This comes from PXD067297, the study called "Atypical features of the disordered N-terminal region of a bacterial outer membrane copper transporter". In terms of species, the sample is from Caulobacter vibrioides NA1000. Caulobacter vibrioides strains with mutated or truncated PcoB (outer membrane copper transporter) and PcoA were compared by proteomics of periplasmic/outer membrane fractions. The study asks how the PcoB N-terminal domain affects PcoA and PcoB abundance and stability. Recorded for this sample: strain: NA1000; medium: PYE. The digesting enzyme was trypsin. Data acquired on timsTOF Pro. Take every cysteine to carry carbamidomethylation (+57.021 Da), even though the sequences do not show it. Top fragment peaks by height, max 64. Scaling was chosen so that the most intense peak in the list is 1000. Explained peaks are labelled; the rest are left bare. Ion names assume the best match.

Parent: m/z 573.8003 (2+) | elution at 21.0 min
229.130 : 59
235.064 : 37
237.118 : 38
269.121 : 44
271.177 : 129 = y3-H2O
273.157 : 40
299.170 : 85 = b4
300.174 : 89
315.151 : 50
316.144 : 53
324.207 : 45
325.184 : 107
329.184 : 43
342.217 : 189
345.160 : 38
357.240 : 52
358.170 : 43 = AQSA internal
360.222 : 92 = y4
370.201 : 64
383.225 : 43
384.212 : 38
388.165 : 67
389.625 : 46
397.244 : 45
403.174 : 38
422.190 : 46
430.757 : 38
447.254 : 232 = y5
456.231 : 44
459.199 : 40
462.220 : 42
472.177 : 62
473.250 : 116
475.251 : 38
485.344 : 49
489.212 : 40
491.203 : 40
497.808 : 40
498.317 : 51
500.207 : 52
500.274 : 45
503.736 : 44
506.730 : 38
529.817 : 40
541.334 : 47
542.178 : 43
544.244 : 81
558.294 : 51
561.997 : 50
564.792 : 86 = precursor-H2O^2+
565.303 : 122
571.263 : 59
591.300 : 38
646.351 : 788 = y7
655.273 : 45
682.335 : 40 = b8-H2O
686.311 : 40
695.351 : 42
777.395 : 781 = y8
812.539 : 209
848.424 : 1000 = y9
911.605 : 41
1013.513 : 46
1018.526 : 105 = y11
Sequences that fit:
1. GAGLAMAQSAAAK: firm, 99%
PTMs: none
Chemical formula: C47H83N15O16S
Monoisotopic mass: 1145.5863 Da
Precursor error: -0.2 ppm
Backbone bonds with an ion: 6 of 12
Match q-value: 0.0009
Protein: DUF1318 domain-containing protein (CCNA_03667, A0A0H3CDZ2)
Position in protein: 19-31
Protein's organism: Caulobacter vibrioides
Measured neutral mass: 1145.586 Da
Residues the ladder does not order: G1-A2, G3-L4, A7-Q8, A10-K13